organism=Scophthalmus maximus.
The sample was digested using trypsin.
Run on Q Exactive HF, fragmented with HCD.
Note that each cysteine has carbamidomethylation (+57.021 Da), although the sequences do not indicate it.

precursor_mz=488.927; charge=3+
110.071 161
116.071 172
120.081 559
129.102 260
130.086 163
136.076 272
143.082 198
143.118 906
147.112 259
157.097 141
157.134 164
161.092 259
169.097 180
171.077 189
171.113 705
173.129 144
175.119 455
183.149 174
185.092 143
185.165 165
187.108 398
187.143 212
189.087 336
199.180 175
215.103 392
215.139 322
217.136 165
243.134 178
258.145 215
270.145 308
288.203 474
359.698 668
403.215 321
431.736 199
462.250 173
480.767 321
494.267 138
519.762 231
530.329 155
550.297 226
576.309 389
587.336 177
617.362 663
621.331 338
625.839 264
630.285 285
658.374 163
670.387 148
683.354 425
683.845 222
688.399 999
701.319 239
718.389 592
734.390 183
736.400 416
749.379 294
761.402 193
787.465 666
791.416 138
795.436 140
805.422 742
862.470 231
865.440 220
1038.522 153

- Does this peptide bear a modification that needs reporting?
  No.

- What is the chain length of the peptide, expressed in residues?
  Its length is 14 residues.

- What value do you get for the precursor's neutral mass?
  Subtract 1.00728 from the m/z and multiply the result by 3: 1463.759 Da.

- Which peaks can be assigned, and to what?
  imm. H (110.071), y2-NH3++ (116.071), y1-H2O (129.102), y1-NH3 (130.086), y1 (147.112), a2 (187.108), b2 (215.103), y9++ (462.250), y10++ (519.762), y11++ (576.309), y5 (587.336), y12++ (625.839), y6 (658.374), y13++ (683.354), y7 (795.436), y10 (1038.522)

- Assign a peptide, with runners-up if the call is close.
  VDVLDGAHAPELTK
How sure: very strong, 99%
Further peaks fit a co-eluting peptide: AVSPAFDLR (2+, m/z 488.27): b2 (171.113), y1 (175.119), b3 (258.145), y2 (288.203), y4 (550.297), y5 (621.331), y6 (718.389), y7 (805.422)